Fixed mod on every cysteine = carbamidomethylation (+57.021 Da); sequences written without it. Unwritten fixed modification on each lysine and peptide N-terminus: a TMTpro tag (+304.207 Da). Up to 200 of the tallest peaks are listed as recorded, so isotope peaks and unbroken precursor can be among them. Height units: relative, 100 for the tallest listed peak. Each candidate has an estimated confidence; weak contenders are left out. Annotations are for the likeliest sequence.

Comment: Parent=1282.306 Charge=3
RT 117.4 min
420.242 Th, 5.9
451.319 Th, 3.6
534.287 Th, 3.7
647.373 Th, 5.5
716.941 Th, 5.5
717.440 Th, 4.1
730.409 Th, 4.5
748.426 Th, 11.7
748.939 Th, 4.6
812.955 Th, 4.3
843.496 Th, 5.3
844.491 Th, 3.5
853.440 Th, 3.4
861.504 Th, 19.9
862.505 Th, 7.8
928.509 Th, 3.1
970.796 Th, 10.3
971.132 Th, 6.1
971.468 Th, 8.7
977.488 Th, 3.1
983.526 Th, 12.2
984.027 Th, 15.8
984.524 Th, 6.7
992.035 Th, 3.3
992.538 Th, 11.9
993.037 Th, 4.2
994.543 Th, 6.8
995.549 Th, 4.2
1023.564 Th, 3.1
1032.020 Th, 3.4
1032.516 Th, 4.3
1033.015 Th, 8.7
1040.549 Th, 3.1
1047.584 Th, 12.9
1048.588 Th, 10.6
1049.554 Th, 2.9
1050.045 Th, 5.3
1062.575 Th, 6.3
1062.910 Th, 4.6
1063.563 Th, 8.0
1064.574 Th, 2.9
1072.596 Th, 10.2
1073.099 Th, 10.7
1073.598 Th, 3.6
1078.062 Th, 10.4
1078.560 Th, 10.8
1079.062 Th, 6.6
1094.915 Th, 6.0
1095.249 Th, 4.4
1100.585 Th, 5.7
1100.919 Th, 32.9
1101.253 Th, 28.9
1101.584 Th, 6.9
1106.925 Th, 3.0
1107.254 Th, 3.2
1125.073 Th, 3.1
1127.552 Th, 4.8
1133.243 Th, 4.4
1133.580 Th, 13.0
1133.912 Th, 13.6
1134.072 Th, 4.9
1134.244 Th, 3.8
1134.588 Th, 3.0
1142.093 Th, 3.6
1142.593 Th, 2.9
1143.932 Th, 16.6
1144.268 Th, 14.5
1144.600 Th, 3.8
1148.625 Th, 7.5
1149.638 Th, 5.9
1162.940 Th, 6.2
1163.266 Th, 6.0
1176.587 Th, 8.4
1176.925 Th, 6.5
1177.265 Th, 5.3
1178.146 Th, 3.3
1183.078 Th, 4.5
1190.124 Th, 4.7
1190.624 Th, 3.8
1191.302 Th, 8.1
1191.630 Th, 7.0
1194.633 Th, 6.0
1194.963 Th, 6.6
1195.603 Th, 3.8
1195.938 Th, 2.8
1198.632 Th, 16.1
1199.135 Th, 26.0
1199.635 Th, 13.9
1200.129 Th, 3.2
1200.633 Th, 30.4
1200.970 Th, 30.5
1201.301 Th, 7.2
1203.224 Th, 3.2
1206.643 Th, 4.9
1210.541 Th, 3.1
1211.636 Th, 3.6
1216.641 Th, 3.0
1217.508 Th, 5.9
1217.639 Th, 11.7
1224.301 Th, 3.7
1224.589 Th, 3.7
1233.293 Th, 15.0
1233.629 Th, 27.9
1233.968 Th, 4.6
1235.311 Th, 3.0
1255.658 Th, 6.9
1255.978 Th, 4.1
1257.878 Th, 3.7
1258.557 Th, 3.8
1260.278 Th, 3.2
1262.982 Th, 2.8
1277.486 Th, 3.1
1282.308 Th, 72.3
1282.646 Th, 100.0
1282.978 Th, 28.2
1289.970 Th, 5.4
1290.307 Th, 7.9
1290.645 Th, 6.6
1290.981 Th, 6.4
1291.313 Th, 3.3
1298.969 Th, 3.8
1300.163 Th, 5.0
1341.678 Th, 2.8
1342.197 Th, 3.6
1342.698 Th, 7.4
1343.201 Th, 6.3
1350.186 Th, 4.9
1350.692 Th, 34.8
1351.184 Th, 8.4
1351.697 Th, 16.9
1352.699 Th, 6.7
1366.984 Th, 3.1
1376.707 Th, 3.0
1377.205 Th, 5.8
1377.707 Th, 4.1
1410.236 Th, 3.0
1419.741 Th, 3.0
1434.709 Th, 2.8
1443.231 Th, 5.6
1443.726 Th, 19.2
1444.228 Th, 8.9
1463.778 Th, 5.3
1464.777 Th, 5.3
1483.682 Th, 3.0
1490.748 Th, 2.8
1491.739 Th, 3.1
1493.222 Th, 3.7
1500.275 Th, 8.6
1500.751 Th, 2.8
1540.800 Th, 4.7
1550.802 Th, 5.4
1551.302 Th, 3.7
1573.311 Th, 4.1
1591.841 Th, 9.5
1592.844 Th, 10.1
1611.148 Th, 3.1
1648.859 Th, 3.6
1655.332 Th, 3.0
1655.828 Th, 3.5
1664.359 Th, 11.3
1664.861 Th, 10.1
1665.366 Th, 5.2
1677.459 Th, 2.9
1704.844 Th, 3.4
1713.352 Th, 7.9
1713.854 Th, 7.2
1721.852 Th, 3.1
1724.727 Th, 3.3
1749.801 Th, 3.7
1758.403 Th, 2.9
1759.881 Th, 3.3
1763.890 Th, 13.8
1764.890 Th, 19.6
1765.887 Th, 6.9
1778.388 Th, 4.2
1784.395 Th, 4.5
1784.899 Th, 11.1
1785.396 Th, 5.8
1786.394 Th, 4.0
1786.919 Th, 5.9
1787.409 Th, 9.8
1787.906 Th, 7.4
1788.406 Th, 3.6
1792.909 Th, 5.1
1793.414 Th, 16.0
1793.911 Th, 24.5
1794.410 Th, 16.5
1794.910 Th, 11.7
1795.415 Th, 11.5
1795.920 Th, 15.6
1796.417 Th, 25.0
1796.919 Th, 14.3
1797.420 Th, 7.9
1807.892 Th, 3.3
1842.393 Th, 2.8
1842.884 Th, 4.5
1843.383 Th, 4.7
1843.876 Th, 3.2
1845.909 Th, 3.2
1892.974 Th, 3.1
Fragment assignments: 994.54 = y6; 420.24 = b1; 534.29 = b2; 647.37 = b3; 748.43 = b4; 861.50 = b5; 1047.58 = b6; 1148.63 = b7; 1350.69 = b9; 1463.78 = b10; 1591.84 = b11; 1648.86 = b12; 1763.89 = b13; 1342.20 = b18(2+); 1063.56 = y7-98; 812.96 = y9-98(2+); 853.44 = y9-17(2+); 992.04 = y12-98(2+); 1032.02 = y12-18(2+); 1049.55 = y13-98(2+); 1078.06 = y14-98(2+); 1142.09 = y15-98(2+); 1198.63 = y16-98(2+); 1350.19 = y19-98(2+); 1443.23 = y20-98(2+); 730.41 = b4-18; 843.50 = b5-18; 1376.71 = b19-98(2+); 862.51 = b5 M+1; 992.54 = y12-98(2+) M+1; 993.04 = y12-98(2+) M+2; 995.55 = y6 M+1; 1032.52 = y12-18(2+) M+1; 1033.02 = y12-18(2+) M+2; 1048.59 = b6 M+1; 1064.57 = y7-98 M+1; 1078.56 = y14-98(2+) M+1; 1079.06 = y14-98(2+) M+2; 1142.59 = y15-98(2+) M+1; 1149.64 = b7 M+1; 1199.14 = y16-98(2+) M+1; 1199.64 = y16-98(2+) M+2; 1200.13 = y16-98(2+) M+3; 1342.70 = b18(2+) M+1; 1343.20 = b18(2+) M+2; 1351.70 = b9 M+1; 1352.70 = b9 M+2; 1377.21 = b19-98(2+) M+1; 1377.71 = b19-98(2+) M+2; 1443.73 = y20-98(2+) M+1; 1444.23 = y20-98(2+) M+2; 1464.78 = b10 M+1; 1592.84 = b11 M+1; 1764.89 = b13 M+1; 1765.89 = b13 M+2
Putative peptide: DNLTLWTSDLQGDQTEEKS(+79.97)KDEGLE via the M+1 peak, probability 98%
Modified residues: phosphorylation on S19
Theoretical neutral mass: 3842.8921 Da
Explained intensity: 28%
Bond coverage: 14 of 24
Measured neutral mass: 3843.896 Da (M+1 peak)
Residues the ladder does not order: S8-D9, Q14-K18, K20-E25

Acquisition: The sample analysed here came from Plasmodium falciparum 3D7. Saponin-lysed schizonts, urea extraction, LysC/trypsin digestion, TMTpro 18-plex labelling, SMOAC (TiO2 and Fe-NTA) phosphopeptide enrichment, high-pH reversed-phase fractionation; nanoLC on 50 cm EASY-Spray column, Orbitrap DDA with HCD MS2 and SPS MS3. Recorded for this sample: strain: 3D7; material: schizonts; treatment: compound 2 for 2 h then washout for 15 min; extract: phosphopeptides (SMOAC TiO2 and Fe-NTA), high pH reversed-phase fraction; tmt mix: PKG-GFP control, pkg T695A and pkg T695E lines (rapamycin treated), 3 biological x 2 technical replicates; fraction: 4. Cleavage enzyme: trypsin. Recorded with CID fragmentation (instrument: Orbitrap Eclipse).